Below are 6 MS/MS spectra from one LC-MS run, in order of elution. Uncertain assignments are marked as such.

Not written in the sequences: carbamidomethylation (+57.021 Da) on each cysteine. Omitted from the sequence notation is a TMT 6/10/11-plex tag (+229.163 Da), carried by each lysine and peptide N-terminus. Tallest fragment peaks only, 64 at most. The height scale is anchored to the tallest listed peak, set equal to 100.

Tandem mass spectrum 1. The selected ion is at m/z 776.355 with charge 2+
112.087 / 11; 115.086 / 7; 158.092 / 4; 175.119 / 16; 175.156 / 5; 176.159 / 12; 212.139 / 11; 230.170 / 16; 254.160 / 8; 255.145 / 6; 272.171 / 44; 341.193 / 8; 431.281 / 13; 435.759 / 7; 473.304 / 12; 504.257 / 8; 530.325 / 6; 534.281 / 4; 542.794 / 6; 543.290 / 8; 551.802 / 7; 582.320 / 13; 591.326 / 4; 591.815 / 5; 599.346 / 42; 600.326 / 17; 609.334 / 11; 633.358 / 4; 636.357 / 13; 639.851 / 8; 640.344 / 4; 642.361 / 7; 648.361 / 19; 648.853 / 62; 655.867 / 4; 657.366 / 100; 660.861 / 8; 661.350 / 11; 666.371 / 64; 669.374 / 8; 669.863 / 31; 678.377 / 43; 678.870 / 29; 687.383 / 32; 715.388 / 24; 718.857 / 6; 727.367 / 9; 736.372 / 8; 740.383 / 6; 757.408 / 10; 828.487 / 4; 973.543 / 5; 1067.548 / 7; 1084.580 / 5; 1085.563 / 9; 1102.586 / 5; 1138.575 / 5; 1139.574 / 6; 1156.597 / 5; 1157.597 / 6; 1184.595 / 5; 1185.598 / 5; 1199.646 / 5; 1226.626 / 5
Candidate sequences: {"SRGS[Phospho]PRYS[Phospho]PR": "confident, 98%"}
PTMs: phosphorylation on S4 and phosphorylation on S8 | Organism: Homo sapiens
Identified fragments:
112.087 / 11 <immonium R-NH3>; 115.086 / 7 <n/a>; 158.092 / 4 <y1-NH3>; 175.119 / 16 <y1>; 175.156 / 5 <n/a>; 176.159 / 12 <n/a>; 212.139 / 11 <n/a>; 230.170 / 16 <whole tag>; 254.160 / 8 <y2-H2O>; 255.145 / 6 <y2-NH3>; 272.171 / 44 <y2>; 341.193 / 8 <y3-H3PO4>; 431.281 / 13 <n/a>; 435.759 / 7 <n/a>; 473.304 / 12 <b2>; 504.257 / 8 <y4-H3PO4>; 530.325 / 6 <b3>; 534.281 / 4 <n/a>; 542.794 / 6 <n/a>; 543.290 / 8 <n/a>; 551.802 / 7 <n/a>; 582.320 / 13 <n/a>; 591.326 / 4 <n/a>; 591.815 / 5 <n/a>; 599.346 / 42 <b4-H3PO4>; 600.326 / 17 <n/a>; 609.334 / 11 <n/a>; 633.358 / 4 <n/a>; 636.357 / 13 <n/a>; 639.851 / 8 <n/a>; 640.344 / 4 <n/a>; 642.361 / 7 <n/a>; 648.361 / 19 <n/a>; 648.853 / 62 <n/a>; 655.867 / 4 <n/a>; 657.366 / 100 <n/a>; 660.861 / 8 <n/a>; 661.350 / 11 <n/a>; 666.371 / 64 <n/a>; 669.374 / 8 <n/a>; 669.863 / 31 <n/a>; 678.377 / 43 <n/a>; 678.870 / 29 <n/a>; 687.383 / 32 <n/a>; 715.388 / 24 <n/a>; 718.857 / 6 <n/a>; 727.367 / 9 <parent-H3PO4++>; 736.372 / 8 <n/a>; 740.383 / 6 <n/a>; 757.408 / 10 <y6-H3PO4>; 828.487 / 4 <n/a>; 973.543 / 5 <n/a>; 1067.548 / 7 <n/a>; 1084.580 / 5 <n/a>; 1085.563 / 9 <n/a>; 1102.586 / 5 <n/a>; 1138.575 / 5 <n/a>; 1139.574 / 6 <n/a>; 1156.597 / 5 <n/a>; 1157.597 / 6 <n/a>; 1184.595 / 5 <n/a>; 1185.598 / 5 <n/a>; 1199.646 / 5 <n/a>; 1226.626 / 5 <n/a>

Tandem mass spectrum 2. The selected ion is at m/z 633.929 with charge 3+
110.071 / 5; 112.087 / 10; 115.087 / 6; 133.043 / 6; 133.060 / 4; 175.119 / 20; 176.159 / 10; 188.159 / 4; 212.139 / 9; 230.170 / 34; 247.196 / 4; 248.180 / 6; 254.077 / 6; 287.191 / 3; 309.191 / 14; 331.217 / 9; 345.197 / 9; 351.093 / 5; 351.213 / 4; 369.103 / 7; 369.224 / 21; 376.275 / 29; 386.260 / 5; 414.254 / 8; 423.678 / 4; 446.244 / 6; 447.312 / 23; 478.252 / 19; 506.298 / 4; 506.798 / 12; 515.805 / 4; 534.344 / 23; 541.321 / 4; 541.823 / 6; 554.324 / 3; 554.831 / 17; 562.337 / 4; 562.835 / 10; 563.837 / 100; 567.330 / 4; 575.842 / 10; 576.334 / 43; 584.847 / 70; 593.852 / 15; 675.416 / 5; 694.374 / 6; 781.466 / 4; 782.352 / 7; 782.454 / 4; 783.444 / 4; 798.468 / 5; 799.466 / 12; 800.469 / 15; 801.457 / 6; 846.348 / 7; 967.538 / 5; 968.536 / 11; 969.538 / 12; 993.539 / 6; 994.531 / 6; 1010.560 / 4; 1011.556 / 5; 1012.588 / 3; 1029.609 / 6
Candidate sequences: {"TM[Oxidation]S[Phospho]SDDEDCSAK": "tentative, 45%", "TM[Oxidation]SS[Phospho]DDEDCSAK": "tentative, 45%"}
Too few site-determining ions to place the modification firmly.
Organism: Homo sapiens
Identified fragments, taking the likeliest candidate:
110.071 / 5 <n/a>; 112.087 / 10 <n/a>; 115.087 / 6 <n/a>; 133.043 / 6 <immonium C(cam)>; 133.060 / 4 <n/a>; 175.119 / 20 <n/a>; 176.159 / 10 <n/a>; 188.159 / 4 <n/a>; 212.139 / 9 <n/a>; 230.170 / 34 <whole tag>; 247.196 / 4 <n/a>; 248.180 / 6 <n/a>; 254.077 / 6 <n/a>; 287.191 / 3 <n/a>; 309.191 / 14 <n/a>; 331.217 / 9 <b1>; 345.197 / 9 <n/a>; 351.093 / 5 <n/a>; 351.213 / 4 <n/a>; 369.103 / 7 <n/a>; 369.224 / 21 <n/a>; 376.275 / 29 <y1>; 386.260 / 5 <n/a>; 414.254 / 8 <b2-CH4SO>; 423.678 / 4 <n/a>; 446.244 / 6 <n/a>; 447.312 / 23 <y2>; 478.252 / 19 <b2>; 506.298 / 4 <n/a>; 506.798 / 12 <n/a>; 515.805 / 4 <n/a>; 534.344 / 23 <y3>; 541.321 / 4 <n/a>; 541.823 / 6 <n/a>; 554.324 / 3 <n/a>; 554.831 / 17 <n/a>; 562.337 / 4 <n/a>; 562.835 / 10 <n/a>; 563.837 / 100 <n/a>; 567.330 / 4 <n/a>; 575.842 / 10 <n/a>; 576.334 / 43 <n/a>; 584.847 / 70 <n/a>; 593.852 / 15 <n/a>; 675.416 / 5 <n/a>; 694.374 / 6 <y4>; 781.466 / 4 <n/a>; 782.352 / 7 <n/a>; 782.454 / 4 <n/a>; 783.444 / 4 <n/a>; 798.468 / 5 <n/a>; 799.466 / 12 <n/a>; 800.469 / 15 <n/a>; 801.457 / 6 <n/a>; 846.348 / 7 <n/a>; 967.538 / 5 <n/a>; 968.536 / 11 <n/a>; 969.538 / 12 <n/a>; 993.539 / 6 <n/a>; 994.531 / 6 <n/a>; 1010.560 / 4 <n/a>; 1011.556 / 5 <n/a>; 1012.588 / 3 <n/a>; 1029.609 / 6 <n/a>

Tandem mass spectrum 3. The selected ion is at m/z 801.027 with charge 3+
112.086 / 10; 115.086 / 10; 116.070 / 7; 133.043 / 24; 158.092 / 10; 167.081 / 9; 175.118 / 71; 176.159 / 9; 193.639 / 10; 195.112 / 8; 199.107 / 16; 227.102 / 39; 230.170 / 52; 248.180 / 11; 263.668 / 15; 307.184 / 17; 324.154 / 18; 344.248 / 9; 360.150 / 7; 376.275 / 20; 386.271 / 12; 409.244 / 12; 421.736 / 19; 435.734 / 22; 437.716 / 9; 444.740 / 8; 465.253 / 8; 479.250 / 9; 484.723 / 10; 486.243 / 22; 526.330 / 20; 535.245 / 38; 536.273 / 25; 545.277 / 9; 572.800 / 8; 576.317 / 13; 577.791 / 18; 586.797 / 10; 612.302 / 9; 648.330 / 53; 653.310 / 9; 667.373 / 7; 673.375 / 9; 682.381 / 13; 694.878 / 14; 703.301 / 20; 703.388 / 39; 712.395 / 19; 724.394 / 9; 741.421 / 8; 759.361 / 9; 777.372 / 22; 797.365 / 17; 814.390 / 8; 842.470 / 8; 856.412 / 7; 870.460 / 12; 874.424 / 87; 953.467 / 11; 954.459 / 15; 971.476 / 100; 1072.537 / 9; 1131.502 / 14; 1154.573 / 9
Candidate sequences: {"RAS[Phospho]SAGESNTCPPEIGTSDR": "fairly confident, 95%", "RASS[Phospho]AGESNTCPPEIGTSDR": "doubtful, 5%"}
Too few site-determining ions to place the modification firmly.
PTMs: phosphorylation on S3 | Organism: Homo sapiens
Identified fragments, taking the likeliest candidate:
112.086 / 10 <immonium R-NH3>; 115.086 / 10 <n/a>; 116.070 / 7 <n/a>; 133.043 / 24 <immonium C(cam)>; 158.092 / 10 <y1-NH3>; 167.081 / 9 <n/a>; 175.118 / 71 <y1>; 176.159 / 9 <n/a>; 193.639 / 10 <b1++>; 195.112 / 8 <internal PP>; 199.107 / 16 <internal PE-CO>; 227.102 / 39 <internal PE>; 230.170 / 52 <whole tag>; 248.180 / 11 <n/a>; 263.668 / 15 <b3-H3PO4++>; 307.184 / 17 <b4-H3PO4++>; 324.154 / 18 <internal PPE>; 344.248 / 9 <n/a>; 360.150 / 7 <y3-NH3>; 376.275 / 20 <n/a>; 386.271 / 12 <b1>; 409.244 / 12 <n/a>; 421.736 / 19 <n/a>; 435.734 / 22 <b7-H3PO4++>; 437.716 / 9 <y8++>; 444.740 / 8 <n/a>; 465.253 / 8 <n/a>; 479.250 / 9 <b8-H3PO4++>; 484.723 / 10 <b7++>; 486.243 / 22 <y9++>; 526.330 / 20 <b3-H3PO4>; 535.245 / 38 <y5>; 536.273 / 25 <b9-H3PO4++>; 545.277 / 9 <n/a>; 572.800 / 8 <n/a>; 576.317 / 13 <n/a>; 577.791 / 18 <n/a>; 586.797 / 10 <b10-H3PO4++>; 612.302 / 9 <n/a>; 648.330 / 53 <y6>; 653.310 / 9 <n/a>; 667.373 / 7 <n/a>; 673.375 / 9 <n/a>; 682.381 / 13 <n/a>; 694.878 / 14 <n/a>; 703.301 / 20 <n/a>; 703.388 / 39 <n/a>; 712.395 / 19 <n/a>; 724.394 / 9 <n/a>; 741.421 / 8 <b6-H3PO4>; 759.361 / 9 <y7-H2O>; 777.372 / 22 <y7>; 797.365 / 17 <n/a>; 814.390 / 8 <n/a>; 842.470 / 8 <n/a>; 856.412 / 7 <y8-H2O>; 870.460 / 12 <b7-H3PO4>; 874.424 / 87 <y8>; 953.467 / 11 <y9-H2O>; 954.459 / 15 <y9-NH3>; 971.476 / 100 <y9>; 1072.537 / 9 <n/a>; 1131.502 / 14 <y10>; 1154.573 / 9 <n/a>

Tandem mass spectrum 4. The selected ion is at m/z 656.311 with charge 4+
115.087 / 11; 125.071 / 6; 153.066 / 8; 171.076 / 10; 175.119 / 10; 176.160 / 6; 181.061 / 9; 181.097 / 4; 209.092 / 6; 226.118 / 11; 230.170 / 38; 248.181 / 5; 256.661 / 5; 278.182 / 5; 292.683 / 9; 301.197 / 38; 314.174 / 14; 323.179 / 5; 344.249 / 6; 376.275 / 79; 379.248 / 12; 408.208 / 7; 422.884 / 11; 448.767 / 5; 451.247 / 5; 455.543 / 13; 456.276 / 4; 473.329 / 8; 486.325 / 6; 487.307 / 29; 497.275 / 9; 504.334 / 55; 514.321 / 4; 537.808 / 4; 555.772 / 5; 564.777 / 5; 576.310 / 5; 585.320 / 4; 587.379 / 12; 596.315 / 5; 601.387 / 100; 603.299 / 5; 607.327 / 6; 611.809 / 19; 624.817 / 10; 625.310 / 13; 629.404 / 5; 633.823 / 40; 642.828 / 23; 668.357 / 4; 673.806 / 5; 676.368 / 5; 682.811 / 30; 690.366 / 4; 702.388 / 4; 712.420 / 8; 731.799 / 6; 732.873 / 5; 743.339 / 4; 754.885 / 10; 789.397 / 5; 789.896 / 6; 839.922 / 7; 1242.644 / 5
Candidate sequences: {"RSRPTS[Phospho]EGS[Phospho]DIESTEPQK": "tentative, 50%", "RSRPT[Phospho]SEGS[Phospho]DIESTEPQK": "doubtful, 15%", "RSRPTS[Phospho]EGSDIES[Phospho]TEPQK": "doubtful, 5%"}
Too few site-determining ions to place the modification firmly.
Identified fragments, taking the likeliest candidate:
115.087 / 11 <n/a>; 125.071 / 6 <n/a>; 153.066 / 8 <n/a>; 171.076 / 10 <n/a>; 175.119 / 10 <n/a>; 176.160 / 6 <n/a>; 181.061 / 9 <n/a>; 181.097 / 4 <n/a>; 209.092 / 6 <n/a>; 226.118 / 11 <internal PQ>; 230.170 / 38 <whole tag>; 248.181 / 5 <n/a>; 256.661 / 5 <n/a>; 278.182 / 5 <n/a>; 292.683 / 9 <y3-NH3++>; 301.197 / 38 <y3++>; 314.174 / 14 <n/a>; 323.179 / 5 <n/a>; 344.249 / 6 <n/a>; 376.275 / 79 <y1>; 379.248 / 12 <n/a>; 408.208 / 7 <n/a>; 422.884 / 11 <n/a>; 448.767 / 5 <b6-H3PO4++>; 451.247 / 5 <y6-NH3++>; 455.543 / 13 <n/a>; 456.276 / 4 <b2-NH3>; 473.329 / 8 <n/a>; 486.325 / 6 <y2-H2O>; 487.307 / 29 <y2-NH3>; 497.275 / 9 <n/a>; 504.334 / 55 <y2>; 514.321 / 4 <n/a>; 537.808 / 4 <n/a>; 555.772 / 5 <n/a>; 564.777 / 5 <n/a>; 576.310 / 5 <n/a>; 585.320 / 4 <n/a>; 587.379 / 12 <n/a>; 596.315 / 5 <n/a>; 601.387 / 100 <y3>; 603.299 / 5 <n/a>; 607.327 / 6 <n/a>; 611.809 / 19 <n/a>; 624.817 / 10 <n/a>; 625.310 / 13 <n/a>; 629.404 / 5 <b3>; 633.823 / 40 <n/a>; 642.828 / 23 <n/a>; 668.357 / 4 <n/a>; 673.806 / 5 <n/a>; 676.368 / 5 <n/a>; 682.811 / 30 <b10-H3PO4++>; 690.366 / 4 <n/a>; 702.388 / 4 <n/a>; 712.420 / 8 <y4-H2O>; 731.799 / 6 <b10++>; 732.873 / 5 <n/a>; 743.339 / 4 <n/a>; 754.885 / 10 <n/a>; 789.397 / 5 <n/a>; 789.896 / 6 <n/a>; 839.922 / 7 <n/a>; 1242.644 / 5 <n/a>

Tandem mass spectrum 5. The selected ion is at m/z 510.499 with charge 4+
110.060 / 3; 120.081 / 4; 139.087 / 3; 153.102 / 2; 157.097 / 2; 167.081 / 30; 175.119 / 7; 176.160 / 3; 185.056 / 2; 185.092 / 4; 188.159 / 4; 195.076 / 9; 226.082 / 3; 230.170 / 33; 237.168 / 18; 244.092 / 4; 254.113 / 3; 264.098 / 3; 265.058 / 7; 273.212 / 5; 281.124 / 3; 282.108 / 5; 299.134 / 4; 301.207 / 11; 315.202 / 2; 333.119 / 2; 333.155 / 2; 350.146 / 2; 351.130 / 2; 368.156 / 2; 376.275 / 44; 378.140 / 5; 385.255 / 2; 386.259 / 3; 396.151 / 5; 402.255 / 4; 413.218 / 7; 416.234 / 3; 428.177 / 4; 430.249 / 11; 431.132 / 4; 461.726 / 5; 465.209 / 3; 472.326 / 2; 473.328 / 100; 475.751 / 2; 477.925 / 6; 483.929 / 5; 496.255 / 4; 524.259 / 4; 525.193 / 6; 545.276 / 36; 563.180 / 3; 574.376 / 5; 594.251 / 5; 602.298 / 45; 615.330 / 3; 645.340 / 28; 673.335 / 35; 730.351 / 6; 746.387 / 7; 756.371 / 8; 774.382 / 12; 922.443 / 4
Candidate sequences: {"AEDGATPS[Phospho]PSNETPK": "leaning, 70%", "AEDGATPSPS[Phospho]NETPK": "doubtful, 15%", "AEDGAT[Phospho]PSPSNETPK": "doubtful, 10%"}
Too few site-determining ions to place the modification firmly.
Organism: Homo sapiens
Identified fragments, taking the likeliest candidate:
110.060 / 3 <n/a>; 120.081 / 4 <n/a>; 139.087 / 3 <n/a>; 153.102 / 2 <n/a>; 157.097 / 2 <internal PS-CO>; 167.081 / 30 <internal PS-H2O>; 175.119 / 7 <n/a>; 176.160 / 3 <n/a>; 185.056 / 2 <n/a>; 185.092 / 4 <internal PS>; 188.159 / 4 <n/a>; 195.076 / 9 <n/a>; 226.082 / 3 <internal NE-H2O>; 230.170 / 33 <whole tag>; 237.168 / 18 <y2++>; 244.092 / 4 <internal NE>; 254.113 / 3 <n/a>; 264.098 / 3 <n/a>; 265.058 / 7 <internal PS[Phospho]>; 273.212 / 5 <a1>; 281.124 / 3 <internal PSN-H2O>; 282.108 / 5 <n/a>; 299.134 / 4 <internal PSN>; 301.207 / 11 <b1>; 315.202 / 2 <n/a>; 333.119 / 2 <n/a>; 333.155 / 2 <n/a>; 350.146 / 2 <n/a>; 351.130 / 2 <n/a>; 368.156 / 2 <n/a>; 376.275 / 44 <y1>; 378.140 / 5 <n/a>; 385.255 / 2 <n/a>; 386.259 / 3 <n/a>; 396.151 / 5 <n/a>; 402.255 / 4 <a2>; 413.218 / 7 <n/a>; 416.234 / 3 <n/a>; 428.177 / 4 <internal PSNE>; 430.249 / 11 <b2>; 431.132 / 4 <n/a>; 461.726 / 5 <n/a>; 465.209 / 3 <n/a>; 472.326 / 2 <n/a>; 473.328 / 100 <y2>; 475.751 / 2 <n/a>; 477.925 / 6 <n/a>; 483.929 / 5 <n/a>; 496.255 / 4 <n/a>; 524.259 / 4 <n/a>; 525.193 / 6 <n/a>; 545.276 / 36 <b3>; 563.180 / 3 <n/a>; 574.376 / 5 <y3>; 594.251 / 5 <n/a>; 602.298 / 45 <b4>; 615.330 / 3 <n/a>; 645.340 / 28 <a5>; 673.335 / 35 <b5>; 730.351 / 6 <n/a>; 746.387 / 7 <a6>; 756.371 / 8 <b6-H2O>; 774.382 / 12 <b6>; 922.443 / 4 <n/a>

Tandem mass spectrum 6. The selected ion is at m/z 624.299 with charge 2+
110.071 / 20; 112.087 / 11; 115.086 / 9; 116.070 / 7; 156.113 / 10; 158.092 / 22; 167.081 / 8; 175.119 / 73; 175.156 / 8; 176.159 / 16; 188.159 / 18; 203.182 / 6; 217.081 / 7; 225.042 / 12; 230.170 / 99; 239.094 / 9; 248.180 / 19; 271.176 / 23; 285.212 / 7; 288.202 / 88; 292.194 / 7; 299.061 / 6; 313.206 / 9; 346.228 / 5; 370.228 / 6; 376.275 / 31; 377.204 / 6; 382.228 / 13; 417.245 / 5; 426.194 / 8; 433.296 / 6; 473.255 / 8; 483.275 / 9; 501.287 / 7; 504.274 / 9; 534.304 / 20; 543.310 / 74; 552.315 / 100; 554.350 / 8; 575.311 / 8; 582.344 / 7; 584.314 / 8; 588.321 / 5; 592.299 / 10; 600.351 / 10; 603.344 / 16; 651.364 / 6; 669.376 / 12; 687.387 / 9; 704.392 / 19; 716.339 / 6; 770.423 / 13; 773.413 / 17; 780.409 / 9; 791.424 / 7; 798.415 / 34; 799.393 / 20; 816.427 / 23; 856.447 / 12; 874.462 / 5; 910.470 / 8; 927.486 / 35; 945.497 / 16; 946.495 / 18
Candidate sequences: {"M[Oxidation]S[Phospho]TVSELR": "fairly confident, 95%"}
PTMs: oxidation on M1 and phosphorylation on S2 | Organism: Homo sapiens
Identified fragments:
110.071 / 20 <n/a>; 112.087 / 11 <immonium R-NH3>; 115.086 / 9 <n/a>; 116.070 / 7 <n/a>; 156.113 / 10 <n/a>; 158.092 / 22 <y1-NH3>; 167.081 / 8 <n/a>; 175.119 / 73 <y1>; 175.156 / 8 <n/a>; 176.159 / 16 <n/a>; 188.159 / 18 <n/a>; 203.182 / 6 <n/a>; 217.081 / 7 <n/a>; 225.042 / 12 <n/a>; 230.170 / 99 <whole tag>; 239.094 / 9 <n/a>; 248.180 / 19 <n/a>; 271.176 / 23 <y2-NH3>; 285.212 / 7 <n/a>; 288.202 / 88 <y2>; 292.194 / 7 <n/a>; 299.061 / 6 <n/a>; 313.206 / 9 <n/a>; 346.228 / 5 <n/a>; 370.228 / 6 <n/a>; 376.275 / 31 <n/a>; 377.204 / 6 <b1>; 382.228 / 13 <n/a>; 417.245 / 5 <y3>; 426.194 / 8 <n/a>; 433.296 / 6 <n/a>; 473.255 / 8 <n/a>; 483.275 / 9 <n/a>; 501.287 / 7 <n/a>; 504.274 / 9 <y4>; 534.304 / 20 <n/a>; 543.310 / 74 <n/a>; 552.315 / 100 <n/a>; 554.350 / 8 <n/a>; 575.311 / 8 <parent-H3PO4++>; 582.344 / 7 <n/a>; 584.314 / 8 <n/a>; 588.321 / 5 <n/a>; 592.299 / 10 <parent-CH4SO++>; 600.351 / 10 <n/a>; 603.344 / 16 <y5>; 651.364 / 6 <n/a>; 669.376 / 12 <n/a>; 687.387 / 9 <n/a>; 704.392 / 19 <y6>; 716.339 / 6 <n/a>; 770.423 / 13 <n/a>; 773.413 / 17 <y7-H3PO4>; 780.409 / 9 <n/a>; 791.424 / 7 <n/a>; 798.415 / 34 <n/a>; 799.393 / 20 <n/a>; 816.427 / 23 <n/a>; 856.447 / 12 <n/a>; 874.462 / 5 <n/a>; 910.470 / 8 <n/a>; 927.486 / 35 <n/a>; 945.497 / 16 <n/a>; 946.495 / 18 <n/a>

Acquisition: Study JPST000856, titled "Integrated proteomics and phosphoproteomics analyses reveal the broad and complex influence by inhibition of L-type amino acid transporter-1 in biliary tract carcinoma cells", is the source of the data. The sample was obtained from Homo sapiens. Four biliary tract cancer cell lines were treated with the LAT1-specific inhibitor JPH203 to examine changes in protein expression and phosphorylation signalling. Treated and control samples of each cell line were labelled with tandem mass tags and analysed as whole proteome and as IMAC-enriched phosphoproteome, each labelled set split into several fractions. Sample conditions: strain: KKU-213; material: biliary tract cancer cells; extract: IMAC phosphopeptide enrichment. Proteins were cut into peptides with trypsin. Analysis was carried out on Q Exactive.